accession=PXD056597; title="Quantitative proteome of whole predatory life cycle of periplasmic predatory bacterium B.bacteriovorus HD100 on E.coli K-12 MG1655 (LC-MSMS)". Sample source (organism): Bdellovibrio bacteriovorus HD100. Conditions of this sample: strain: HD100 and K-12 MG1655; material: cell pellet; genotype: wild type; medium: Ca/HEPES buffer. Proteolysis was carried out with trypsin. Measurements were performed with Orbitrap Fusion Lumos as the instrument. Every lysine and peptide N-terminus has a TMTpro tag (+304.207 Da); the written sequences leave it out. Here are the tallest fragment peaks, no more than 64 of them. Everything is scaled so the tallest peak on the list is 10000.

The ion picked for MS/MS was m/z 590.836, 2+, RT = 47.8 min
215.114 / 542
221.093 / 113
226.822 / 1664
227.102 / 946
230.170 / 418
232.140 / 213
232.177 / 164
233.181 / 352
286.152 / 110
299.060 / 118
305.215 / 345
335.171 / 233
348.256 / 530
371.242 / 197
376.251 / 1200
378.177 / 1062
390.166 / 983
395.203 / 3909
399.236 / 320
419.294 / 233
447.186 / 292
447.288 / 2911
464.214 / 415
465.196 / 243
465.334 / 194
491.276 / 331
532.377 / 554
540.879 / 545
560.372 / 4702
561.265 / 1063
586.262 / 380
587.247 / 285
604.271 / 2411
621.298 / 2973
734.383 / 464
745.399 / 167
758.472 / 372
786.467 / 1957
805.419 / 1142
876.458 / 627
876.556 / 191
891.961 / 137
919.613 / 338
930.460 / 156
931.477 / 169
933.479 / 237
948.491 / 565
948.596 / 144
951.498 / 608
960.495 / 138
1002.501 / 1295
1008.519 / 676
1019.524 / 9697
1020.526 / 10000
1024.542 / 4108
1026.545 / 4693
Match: AAIPEYGR
ID confidence: secure, 98%
Mods: only the fixed ones | Elemental formula: C47[13C]7H86N12[15N]2O15 | Calculated monoisotopic mass: 1179.6573 Da | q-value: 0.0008 | Protein's organism: Bdellovibrio bacteriovorus | Precursor neutral mass: 1179.657 Da | Stretches of unproven order: P4-E5, G7-R8
Marked peaks: 232.140: y2, 395.203: y3, 621.298: y5, 734.383: y6, 805.419: y7, 376.251: b1, 447.288: b2, 560.372: b3, 786.467: b5, 215.114: y2-NH3, 378.177: y3-NH3, 604.271: y5-NH3, 348.256: a1, 419.294: a2, 532.377: a3, 758.472: a5, 390.166: int PEY, 447.186: int PEYG, 305.215: whole tag